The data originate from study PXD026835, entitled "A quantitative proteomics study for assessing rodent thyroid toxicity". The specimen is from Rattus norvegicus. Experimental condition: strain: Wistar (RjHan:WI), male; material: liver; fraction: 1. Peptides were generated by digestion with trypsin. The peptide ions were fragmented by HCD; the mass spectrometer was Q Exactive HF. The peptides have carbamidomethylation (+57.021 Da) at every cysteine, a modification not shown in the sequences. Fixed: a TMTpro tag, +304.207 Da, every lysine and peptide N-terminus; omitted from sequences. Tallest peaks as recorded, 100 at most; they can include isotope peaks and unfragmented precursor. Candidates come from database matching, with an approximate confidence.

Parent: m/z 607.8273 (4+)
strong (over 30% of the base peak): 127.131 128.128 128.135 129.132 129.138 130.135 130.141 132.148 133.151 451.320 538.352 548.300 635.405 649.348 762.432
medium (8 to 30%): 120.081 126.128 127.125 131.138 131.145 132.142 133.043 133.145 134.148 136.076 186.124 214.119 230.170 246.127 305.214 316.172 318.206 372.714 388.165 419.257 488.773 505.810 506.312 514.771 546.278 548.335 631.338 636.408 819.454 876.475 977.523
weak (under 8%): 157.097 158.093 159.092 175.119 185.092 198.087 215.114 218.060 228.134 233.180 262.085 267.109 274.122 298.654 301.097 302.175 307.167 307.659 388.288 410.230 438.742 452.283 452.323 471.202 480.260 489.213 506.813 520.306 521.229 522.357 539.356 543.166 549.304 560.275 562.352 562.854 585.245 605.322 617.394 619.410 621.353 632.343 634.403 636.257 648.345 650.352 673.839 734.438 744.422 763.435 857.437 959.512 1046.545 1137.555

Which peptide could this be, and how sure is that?
NETLGGTCLNVGCIPSK
Chance of being right: 0.99

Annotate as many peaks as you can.
451.320  y_1
538.352  y_2
635.405  y_3
318.206  y_3(2+)
419.257  b_1
548.300  b_2
649.348  b_3
762.432  b_4
819.454  b_5
876.475  b_6
977.523  b_7
1137.555  b_8
617.394  y_3-H2O
631.338  b_3-H2O
744.422  b_4-H2O
959.512  b_7-H2O
520.306  a_2
621.353  a_3
734.438  a_4
157.097  int VG
185.092  int PS
186.124  int NV-CO
214.119  int NV
218.060  int GC
228.134  int LN
246.127  int CL-CO
262.085  int TC
274.122  int CL
388.165  int CLN
489.213  int TCLN
133.043  Imm-C(cam)
305.214  cleaved tag
126.128  reporter ion
127.125  reporter ion
127.131  reporter ion
128.128  reporter ion
128.135  reporter ion
129.132  reporter ion
129.138  reporter ion
130.135  reporter ion
130.141  reporter ion
131.138  reporter ion
131.145  reporter ion
132.142  reporter ion
132.148  reporter ion
133.145  reporter ion
133.151  reporter ion
134.148  reporter ion
452.323  y_1+i
539.356  y_2+i
549.304  b_2+i
632.343  b_3-H2O+i
636.408  y_3+i
650.352  b_3+i
763.435  b_4+i

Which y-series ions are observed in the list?
y1, y2 and y3.

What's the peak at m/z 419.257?
m/z 419.257, ion b_1, the first residue (N), charge 1+.